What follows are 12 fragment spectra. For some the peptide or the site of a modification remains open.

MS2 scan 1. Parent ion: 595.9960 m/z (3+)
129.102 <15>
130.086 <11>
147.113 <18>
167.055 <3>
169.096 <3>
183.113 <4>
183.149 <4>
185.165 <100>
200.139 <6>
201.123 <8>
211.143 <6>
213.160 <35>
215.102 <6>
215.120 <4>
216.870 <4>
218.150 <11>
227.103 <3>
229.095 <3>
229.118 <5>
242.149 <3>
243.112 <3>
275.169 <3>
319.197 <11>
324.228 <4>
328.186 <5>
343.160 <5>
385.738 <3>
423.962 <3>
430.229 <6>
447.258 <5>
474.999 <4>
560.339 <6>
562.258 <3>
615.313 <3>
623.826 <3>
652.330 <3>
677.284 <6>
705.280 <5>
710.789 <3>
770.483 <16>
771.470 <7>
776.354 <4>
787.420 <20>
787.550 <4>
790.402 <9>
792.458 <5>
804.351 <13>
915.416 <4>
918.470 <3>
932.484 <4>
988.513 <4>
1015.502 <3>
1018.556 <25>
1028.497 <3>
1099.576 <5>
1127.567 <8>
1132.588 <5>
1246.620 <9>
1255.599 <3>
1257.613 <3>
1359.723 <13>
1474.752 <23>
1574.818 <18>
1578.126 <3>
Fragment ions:
147.11 → y1 +K
218.15 → y2 +A
319.20 → y3 +T
447.26 → y4 +Q
560.34 → y5 +I
770.48 → y7 +PL
385.74 → y7²⁺
1018.56 → y9 +PE(+21.98)
1132.59 → y10 +N
1246.62 → y11 +N
623.83 → y11²⁺
1359.72 → y12 +I
1474.75 → y13 +D
787.42 → y14²⁺ +V
213.16 → b2 +VL
129.10 → y1-H2O
130.09 → y1-NH3
200.14 → y2-H2O
201.12 → y2-NH3
430.23 → y4-NH3
615.31 → y11-NH3²⁺
185.17 → a2
183.15 → internal PL-CO
211.14 → internal PL
215.10 → internal VD
229.10 → internal NN
229.12 → internal DI
242.15 → internal IQ
324.23 → internal PLI
328.19 → internal LVD
343.16 → internal DIN
Suggested sequence: VLVDINNPEPLIQTAK plus a sodium ion in place of a proton (+21.982 Da), site not determined [90%]
Organism: Mus musculus
Observed mass: 1784.966 Da

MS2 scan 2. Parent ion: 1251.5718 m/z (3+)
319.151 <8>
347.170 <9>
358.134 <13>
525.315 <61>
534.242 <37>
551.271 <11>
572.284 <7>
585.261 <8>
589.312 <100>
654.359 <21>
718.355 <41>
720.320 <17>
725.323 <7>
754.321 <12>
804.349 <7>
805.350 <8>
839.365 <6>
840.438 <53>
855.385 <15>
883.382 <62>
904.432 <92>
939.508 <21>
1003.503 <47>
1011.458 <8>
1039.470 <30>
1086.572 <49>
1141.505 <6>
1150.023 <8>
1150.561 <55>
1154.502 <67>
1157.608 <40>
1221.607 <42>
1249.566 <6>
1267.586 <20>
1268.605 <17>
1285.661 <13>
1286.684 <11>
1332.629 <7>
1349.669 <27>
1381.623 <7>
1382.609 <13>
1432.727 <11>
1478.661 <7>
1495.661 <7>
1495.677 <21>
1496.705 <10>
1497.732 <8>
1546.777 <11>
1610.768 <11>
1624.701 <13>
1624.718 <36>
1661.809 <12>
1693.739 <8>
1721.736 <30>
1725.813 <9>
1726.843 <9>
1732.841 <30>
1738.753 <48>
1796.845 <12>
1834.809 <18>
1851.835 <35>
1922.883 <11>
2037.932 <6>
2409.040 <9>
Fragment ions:
589.31 → y5
718.36 → y6 +E
904.43 → y7 +W
1003.50 → y8 +V
1150.56 → y9 +F
1221.61 → y10 +A
1349.67 → y11 +Q
1610.77 → y13 +NF
1725.81 → y14 +D
1796.85 → y15 +A
525.32 → y5-CH4SO
572.28 → y5-NH3
654.36 → y6-CH4SO
840.44 → y7-CH4SO
939.51 → y8-CH4SO
1086.57 → y9-CH4SO
1157.61 → y10-CH4SO
1285.66 → y11-CH4SO
1332.63 → y11-NH3
1432.73 → y12-CH4SO
1546.78 → y13-CH4SO
1661.81 → y14-CH4SO
1732.84 → y15-CH4SO
319.15 → b3-H2O
347.17 → internal FQA
358.13 → internal NNE
Suggested sequence: HAQGGM(+57.02)WYGVDINNENIADNFQAFVWEPAM(+15.99)VR [10%]; or HAQGGMWYGVD(+57.02)INNENIADNFQAFVWEPAM(+15.99)VR [10%]; or HAQGGMWYGVDINNE(+57.02)NIADNFQAFVWEPAM(+15.99)VR [5%]
The doubt is over which residue is modified.
Observed mass: 3751.694 Da

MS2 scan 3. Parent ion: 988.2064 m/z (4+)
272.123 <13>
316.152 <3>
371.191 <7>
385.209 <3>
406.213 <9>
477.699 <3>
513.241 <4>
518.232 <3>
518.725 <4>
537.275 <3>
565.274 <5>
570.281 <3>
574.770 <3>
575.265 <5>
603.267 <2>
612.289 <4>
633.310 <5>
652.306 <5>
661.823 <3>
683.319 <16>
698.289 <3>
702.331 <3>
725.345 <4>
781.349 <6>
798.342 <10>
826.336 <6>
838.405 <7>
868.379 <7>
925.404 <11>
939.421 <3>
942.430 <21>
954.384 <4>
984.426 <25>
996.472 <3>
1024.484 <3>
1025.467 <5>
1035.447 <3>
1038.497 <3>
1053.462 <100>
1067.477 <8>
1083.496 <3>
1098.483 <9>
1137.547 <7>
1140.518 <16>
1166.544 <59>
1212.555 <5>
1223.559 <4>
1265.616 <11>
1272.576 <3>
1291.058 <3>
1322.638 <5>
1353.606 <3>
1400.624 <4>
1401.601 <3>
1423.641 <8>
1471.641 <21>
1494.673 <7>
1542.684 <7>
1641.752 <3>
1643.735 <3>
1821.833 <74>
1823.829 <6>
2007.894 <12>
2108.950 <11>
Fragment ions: no ion series assigned
Suggested sequence: no peptide assigned
Observed mass: 3948.796 Da

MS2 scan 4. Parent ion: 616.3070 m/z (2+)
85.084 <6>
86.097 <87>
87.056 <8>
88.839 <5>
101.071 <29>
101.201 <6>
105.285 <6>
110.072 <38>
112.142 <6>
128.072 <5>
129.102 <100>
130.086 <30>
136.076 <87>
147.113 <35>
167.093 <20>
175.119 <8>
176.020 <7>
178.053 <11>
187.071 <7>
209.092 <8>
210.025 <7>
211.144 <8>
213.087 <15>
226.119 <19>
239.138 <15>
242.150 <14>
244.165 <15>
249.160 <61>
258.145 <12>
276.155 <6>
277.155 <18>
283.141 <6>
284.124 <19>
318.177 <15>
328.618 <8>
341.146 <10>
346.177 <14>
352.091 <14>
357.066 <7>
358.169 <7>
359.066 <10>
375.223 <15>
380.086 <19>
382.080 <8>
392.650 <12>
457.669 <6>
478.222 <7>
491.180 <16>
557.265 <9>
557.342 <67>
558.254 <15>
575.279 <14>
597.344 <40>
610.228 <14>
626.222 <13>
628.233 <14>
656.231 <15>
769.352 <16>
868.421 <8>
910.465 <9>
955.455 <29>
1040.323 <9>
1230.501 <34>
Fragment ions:
147.11 → y1 +K
318.18 → y3 +GN
575.28 → y5 +QE
769.35 → y6 +H(+57.02)
868.42 → y7 +V
955.46 → y8 +S
277.16 → b2 +LY
129.10 → y1-H2O
130.09 → y1-NH3
557.27 → y5-H2O
558.25 → y5-NH3
346.18 → b3-H2O
249.16 → a2
86.10 → imm L/I
87.06 → imm N
101.07 → imm Q
110.07 → imm H
136.08 → imm Y
Suggested sequence: LYSVH(+57.02)QEGNK [75%]
Observed mass: 1230.599 Da

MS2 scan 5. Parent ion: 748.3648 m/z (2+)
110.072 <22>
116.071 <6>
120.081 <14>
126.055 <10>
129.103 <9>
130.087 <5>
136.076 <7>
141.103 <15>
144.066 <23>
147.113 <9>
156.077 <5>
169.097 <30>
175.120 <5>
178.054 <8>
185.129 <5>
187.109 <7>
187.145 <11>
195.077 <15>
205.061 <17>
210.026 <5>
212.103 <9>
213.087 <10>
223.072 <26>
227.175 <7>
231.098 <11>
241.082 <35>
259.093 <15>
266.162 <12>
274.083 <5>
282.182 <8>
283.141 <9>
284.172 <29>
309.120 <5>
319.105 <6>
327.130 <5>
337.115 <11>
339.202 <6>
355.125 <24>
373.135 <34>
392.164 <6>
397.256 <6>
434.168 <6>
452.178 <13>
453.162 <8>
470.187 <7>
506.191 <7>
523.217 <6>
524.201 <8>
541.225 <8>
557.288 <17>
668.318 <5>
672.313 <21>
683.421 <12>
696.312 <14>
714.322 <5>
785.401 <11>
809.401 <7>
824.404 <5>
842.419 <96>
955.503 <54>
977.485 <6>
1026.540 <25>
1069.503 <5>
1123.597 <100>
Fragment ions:
147.11 → y1 +K
284.17 → y2 +H
397.26 → y3 +L
557.29 → y4 +C(+57.02)
672.31 → y5 +D
785.40 → y6 +I
842.42 → y7 +G
955.50 → y8 +L
1026.54 → y9 +A
1123.60 → y10 +P
259.09 → b2 +(+42.01)-ES
373.14 → b3 +N
470.19 → b4 +P
541.23 → b5 +A
129.10 → y1-H2O
130.09 → y1-NH3
266.16 → y2-H2O
241.08 → b2-H2O
355.13 → b3-H2O
452.18 → b4-H2O
453.16 → b4-NH3
523.22 → b5-H2O
524.20 → b5-NH3
144.07 → a1
231.10 → a2
141.10 → internal PA-CO
169.10 → internal PA
185.13 → internal AL
212.10 → internal NP
282.18 → internal PAL
283.14 → internal NPA
339.20 → internal PALG
110.07 → imm H
Suggested sequence: (+42.01)-ESNPALGIDC(+57.02)LHK [80%]
Observed mass: 1494.715 Da

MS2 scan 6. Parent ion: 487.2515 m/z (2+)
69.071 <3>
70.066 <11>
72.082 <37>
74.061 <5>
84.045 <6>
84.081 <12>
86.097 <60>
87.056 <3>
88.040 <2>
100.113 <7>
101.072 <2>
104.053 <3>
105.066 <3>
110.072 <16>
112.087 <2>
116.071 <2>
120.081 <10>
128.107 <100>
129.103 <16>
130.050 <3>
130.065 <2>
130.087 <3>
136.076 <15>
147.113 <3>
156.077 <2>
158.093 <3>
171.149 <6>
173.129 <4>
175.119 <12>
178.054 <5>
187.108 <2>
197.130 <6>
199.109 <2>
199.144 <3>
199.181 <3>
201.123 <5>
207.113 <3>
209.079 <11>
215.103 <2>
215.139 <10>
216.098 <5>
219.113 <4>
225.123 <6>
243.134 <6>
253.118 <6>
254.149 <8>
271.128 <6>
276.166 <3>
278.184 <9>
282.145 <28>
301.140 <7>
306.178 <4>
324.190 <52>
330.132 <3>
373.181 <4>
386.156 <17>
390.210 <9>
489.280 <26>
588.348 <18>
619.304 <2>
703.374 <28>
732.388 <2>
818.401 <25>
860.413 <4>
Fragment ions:
175.12 → y1 +R
276.17 → y2 +T
390.21 → y3 +N
489.28 → y4 +V
588.35 → y5 +V
703.37 → y6 +D
818.40 → y7 +D
271.13 → b2 +(+42.01)-ID
386.16 → b3 +D
158.09 → y1-NH3
373.18 → y3-NH3
253.12 → b2-H2O
128.11 → a1
243.13 → a2
171.15 → internal VV-CO
187.11 → internal DV-CO
199.14 → internal VV
215.10 → internal DV
216.10 → internal NT
330.13 → internal DDV
72.08 → imm V
74.06 → imm T
86.10 → imm L/I
87.06 → imm N
88.04 → imm D
112.09 → imm R-NH3
Suggested sequence: (+42.01)-IDDVVNTR [85%]
PTMs: acetylation on the N-terminus
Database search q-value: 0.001
Organism: Mus musculus
Observed mass: 972.488 Da

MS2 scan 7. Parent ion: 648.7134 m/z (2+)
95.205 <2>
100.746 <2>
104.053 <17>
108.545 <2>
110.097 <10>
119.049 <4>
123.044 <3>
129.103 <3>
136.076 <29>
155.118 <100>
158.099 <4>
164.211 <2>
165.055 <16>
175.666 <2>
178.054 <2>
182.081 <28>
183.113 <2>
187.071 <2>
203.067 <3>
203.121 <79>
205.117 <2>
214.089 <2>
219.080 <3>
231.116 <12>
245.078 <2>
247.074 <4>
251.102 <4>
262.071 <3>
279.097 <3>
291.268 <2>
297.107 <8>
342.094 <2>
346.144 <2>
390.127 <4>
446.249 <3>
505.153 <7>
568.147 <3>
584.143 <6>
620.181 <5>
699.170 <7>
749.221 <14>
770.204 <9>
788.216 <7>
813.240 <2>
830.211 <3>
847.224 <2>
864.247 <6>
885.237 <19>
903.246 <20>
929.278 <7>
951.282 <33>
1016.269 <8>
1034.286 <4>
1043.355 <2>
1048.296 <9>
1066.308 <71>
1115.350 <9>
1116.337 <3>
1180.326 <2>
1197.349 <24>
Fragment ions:
182.08 → y1 +Y
297.11 → y2 +D
505.15 → y4 +D(+21.98)A
620.18 → y5 +D
749.22 → y6 +E
864.25 → y7 +D
951.28 → y8 +S
1066.31 → y9 +D
1197.35 → y10 +M
231.12 → b2 +VM
346.14 → b3 +D
929.28 → b8
1115.35 → b10 +AD
279.10 → y2-H2O
1048.30 → y9-H2O
203.12 → a2
187.07 → internal AD
203.07 → internal DS
219.08 → internal MD-CO
245.08 → internal DE
247.07 → internal MD
104.05 → imm M
136.08 → imm Y
Suggested sequence: VMDSDEDDADY with a sodium ion in place of a proton (+21.982 Da) (unlocalised) [90%]
Organism: Mus musculus
Observed mass: 1295.412 Da

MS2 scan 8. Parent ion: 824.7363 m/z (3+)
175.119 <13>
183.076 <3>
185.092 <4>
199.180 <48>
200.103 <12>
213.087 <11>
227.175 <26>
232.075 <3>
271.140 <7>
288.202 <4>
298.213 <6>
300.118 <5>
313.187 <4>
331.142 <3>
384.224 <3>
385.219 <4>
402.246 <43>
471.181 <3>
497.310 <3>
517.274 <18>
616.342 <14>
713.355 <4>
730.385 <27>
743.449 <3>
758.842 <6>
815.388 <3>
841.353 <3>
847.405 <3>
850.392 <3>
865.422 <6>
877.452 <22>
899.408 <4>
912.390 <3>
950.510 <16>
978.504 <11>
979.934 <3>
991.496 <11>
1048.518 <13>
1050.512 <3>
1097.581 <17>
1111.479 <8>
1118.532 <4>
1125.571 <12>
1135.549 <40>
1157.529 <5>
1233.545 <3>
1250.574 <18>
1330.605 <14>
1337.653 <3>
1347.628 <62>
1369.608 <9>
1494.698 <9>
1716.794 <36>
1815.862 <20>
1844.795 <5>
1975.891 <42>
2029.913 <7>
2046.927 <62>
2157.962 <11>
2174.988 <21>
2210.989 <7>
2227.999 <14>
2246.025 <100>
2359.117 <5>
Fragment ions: no ion series assigned
Suggested sequence: no confident match
Observed mass: 2471.187 Da

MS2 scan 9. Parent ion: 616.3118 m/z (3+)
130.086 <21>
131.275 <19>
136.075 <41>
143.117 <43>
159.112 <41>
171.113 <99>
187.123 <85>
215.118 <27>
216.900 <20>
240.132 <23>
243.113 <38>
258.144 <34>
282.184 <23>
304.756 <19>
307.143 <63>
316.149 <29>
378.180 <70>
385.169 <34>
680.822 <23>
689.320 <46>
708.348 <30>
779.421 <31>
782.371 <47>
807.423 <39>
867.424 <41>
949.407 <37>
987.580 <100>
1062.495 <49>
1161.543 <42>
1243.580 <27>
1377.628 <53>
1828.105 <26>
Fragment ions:
307.14 → y2 +C(+57.02)K
378.18 → y3 +A
949.41 → y8
1062.50 → y9 +I
1377.63 → y12 +SEV
689.32 → y12²⁺
782.37 → y14²⁺ +SV
867.42 → y16²⁺ +GL
171.11 → b2 +IG
130.09 → y1-NH3
143.12 → a2
240.13 → internal GLS-H2O
258.14 → internal GLS
316.15 → internal VSE
136.08 → imm Y
Suggested sequence: IGLSVSEVISGYEIAC(+57.02)K, carrying a sodium ion in place of a proton (+21.982 Da) at an undetermined site [90%]
Observed mass: 1845.914 Da

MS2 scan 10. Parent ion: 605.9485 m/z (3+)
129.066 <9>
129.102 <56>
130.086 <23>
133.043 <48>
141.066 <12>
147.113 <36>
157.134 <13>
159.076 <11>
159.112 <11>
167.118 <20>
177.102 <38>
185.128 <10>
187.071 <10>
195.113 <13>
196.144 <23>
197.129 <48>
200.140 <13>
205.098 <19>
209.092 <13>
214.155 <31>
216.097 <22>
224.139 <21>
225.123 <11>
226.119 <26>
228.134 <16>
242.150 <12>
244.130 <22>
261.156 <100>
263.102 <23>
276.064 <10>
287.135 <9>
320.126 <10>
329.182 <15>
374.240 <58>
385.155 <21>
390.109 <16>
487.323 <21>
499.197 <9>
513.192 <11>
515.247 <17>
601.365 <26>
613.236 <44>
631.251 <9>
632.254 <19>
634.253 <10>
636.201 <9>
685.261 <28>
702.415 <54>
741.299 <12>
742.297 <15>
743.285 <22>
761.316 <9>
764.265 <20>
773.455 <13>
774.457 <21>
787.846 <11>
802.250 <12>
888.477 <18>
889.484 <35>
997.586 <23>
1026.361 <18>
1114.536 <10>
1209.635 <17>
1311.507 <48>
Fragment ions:
147.11 → y1 +K
261.16 → y2 +N
374.24 → y3 +L
487.32 → y4 +I
601.37 → y5 +N
702.42 → y6 +T
773.46 → y7 +A
787.85 → y14²⁺
242.15 → b2 +QL
631.25 → b5 +C(+57.02)DN
129.10 → y1-H2O
130.09 → y1-NH3
244.13 → y2-NH3
224.14 → b2-H2O
225.12 → b2-NH3
385.16 → b3-NH3
499.20 → b4-H2O
613.24 → b5-H2O
685.26 → b6-NH3
741.30 → b7-H2O
1026.36 → b9-NH3
1311.51 → b12-H2O
214.16 → a2
129.07 → internal AG
177.10 → internal GF-CO
200.14 → internal NI-CO
205.10 → internal GF
216.10 → internal TN
228.13 → internal NI
276.06 → internal C(+57.02)D
287.14 → internal ATN
329.18 → internal TNI
390.11 → internal C(+57.02)DN
133.04 → imm C(cam)
Suggested sequence: QLC(+57.02)DNAGFDATNILNK, carrying a sodium ion in place of a proton (+21.982 Da) at an undetermined site [90%]
Organism: Mus musculus
Observed mass: 1814.824 Da

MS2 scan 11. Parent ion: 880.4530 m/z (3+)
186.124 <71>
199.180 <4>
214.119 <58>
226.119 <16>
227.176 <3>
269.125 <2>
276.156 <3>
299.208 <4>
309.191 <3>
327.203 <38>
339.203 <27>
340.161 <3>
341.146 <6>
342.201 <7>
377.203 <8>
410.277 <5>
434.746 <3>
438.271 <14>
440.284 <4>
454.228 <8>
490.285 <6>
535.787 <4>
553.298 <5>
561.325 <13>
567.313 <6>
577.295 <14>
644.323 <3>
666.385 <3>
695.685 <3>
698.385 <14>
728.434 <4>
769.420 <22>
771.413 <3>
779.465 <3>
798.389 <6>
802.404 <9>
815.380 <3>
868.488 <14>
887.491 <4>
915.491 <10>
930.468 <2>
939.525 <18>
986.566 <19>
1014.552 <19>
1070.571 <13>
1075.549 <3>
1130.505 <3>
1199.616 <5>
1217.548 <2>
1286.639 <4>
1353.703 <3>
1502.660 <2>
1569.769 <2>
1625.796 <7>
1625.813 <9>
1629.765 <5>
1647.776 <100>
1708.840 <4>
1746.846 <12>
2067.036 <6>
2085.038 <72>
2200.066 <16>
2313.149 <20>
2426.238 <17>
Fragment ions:
276.16 → y2 +EK
377.20 → y3 +T
490.29 → y4 +L
561.33 → y5 +A
698.39 → y6 +H
769.42 → y7 +A
868.49 → y8 +V
434.75 → y8²⁺
939.53 → y9 +A
1070.57 → y10 +M
535.79 → y10²⁺
1199.62 → y11 +E
1286.64 → y12 +S
1625.80 → y17
2200.07 → y22
2313.15 → y23 +L
2426.24 → y24 +L
214.12 → b2 +NV
327.20 → b3 +L
440.28 → b4 +L
577.30 → b5 +D(+21.98)
802.40 → b7 +PQ
915.49 → b8 +L
1014.55 → b9 +V
1353.70 → b14
309.19 → b3-H2O
186.12 → a2
299.21 → a3
887.49 → a8
986.57 → a9
199.18 → internal LL-CO
226.12 → internal PQ
227.18 → internal LL
269.13 → internal PGGG
339.20 → internal PQL
340.16 → internal PGGGA
438.27 → internal PQLV
Suggested sequence: NVLLDPQLVPGGGASEMAVAHALTEK with a sodium ion in place of a proton (+21.982 Da); the site is not settled [90%]
Organism: Mus musculus
Observed mass: 2638.337 Da

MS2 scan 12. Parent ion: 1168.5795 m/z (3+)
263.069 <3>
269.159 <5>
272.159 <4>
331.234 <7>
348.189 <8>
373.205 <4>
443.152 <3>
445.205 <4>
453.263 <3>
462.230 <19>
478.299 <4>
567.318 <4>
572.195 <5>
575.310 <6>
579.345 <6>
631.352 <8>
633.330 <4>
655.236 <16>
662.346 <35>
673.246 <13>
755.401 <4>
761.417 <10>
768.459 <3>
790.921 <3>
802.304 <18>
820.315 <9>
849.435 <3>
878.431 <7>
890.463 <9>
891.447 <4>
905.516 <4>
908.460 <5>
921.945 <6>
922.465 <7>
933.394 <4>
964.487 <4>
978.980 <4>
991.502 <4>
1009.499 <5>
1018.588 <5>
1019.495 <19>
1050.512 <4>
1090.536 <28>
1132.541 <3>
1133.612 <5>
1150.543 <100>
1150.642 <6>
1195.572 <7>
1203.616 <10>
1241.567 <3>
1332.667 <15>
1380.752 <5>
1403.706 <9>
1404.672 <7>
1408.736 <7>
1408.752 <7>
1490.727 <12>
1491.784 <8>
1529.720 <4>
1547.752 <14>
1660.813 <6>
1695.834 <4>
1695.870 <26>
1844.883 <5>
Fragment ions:
348.19 → y4
462.23 → y5 +N
575.31 → y6 +L
662.35 → y7 +S
761.42 → y8 +V
890.46 → y9 +E
1019.50 → y10 +E
1090.54 → y11 +A
1203.62 → y12 +L
1332.67 → y13 +E
1403.71 → y14 +A
1490.73 → y15 +S
1547.75 → y16 +G
1660.81 → y17 +L
272.16 → b3 +TIG
373.21 → b4 +T
768.46 → b8
905.52 → b9 +H
453.26 → b9²⁺
1018.59 → b10 +I
1133.61 → b11 +D
567.32 → b11²⁺
631.35 → b12²⁺ +Q
1408.75 → b13 +F
755.40 → b14²⁺ +T
790.92 → b15²⁺ +A
1695.87 → b16 +D
921.95 → b17²⁺ +M(+15.99)
1050.51 → b20²⁺ +LGS
1150.54 → b22²⁺ +AE
445.21 → y5-NH3
1529.72 → y16-H2O
1491.78 → b14-H2O
1380.75 → a13
263.07 → internal DM(+15.99)
633.33 → internal PVAHID
Suggested sequence: TIGTKPVAHIDQFTADM(+15.99)LGSAELAEEVSLNGSGK as its M+1 isotope [99%]
PTMs: oxidation on M17
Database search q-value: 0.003
Organism: Mus musculus
Observed mass: 3502.717 Da (M+1 peak)

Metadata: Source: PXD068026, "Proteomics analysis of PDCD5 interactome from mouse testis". The sample was obtained from Mus musculus. PDCD5 immunoprecipitation from testis; SDS-PAGE, in-gel reduction, alkylation and trypsin digestion; C18 StageTip cleanup; nano-LC on 25 cm C18 column, 30 min gradient; Q Exactive Plus, HCD, data-dependent acquisition. Cleavage enzyme: trypsin. Source instrument: Q Exactive Plus. Fragment peaks have been charge-reduced to 1+ wherever their charge could be determined.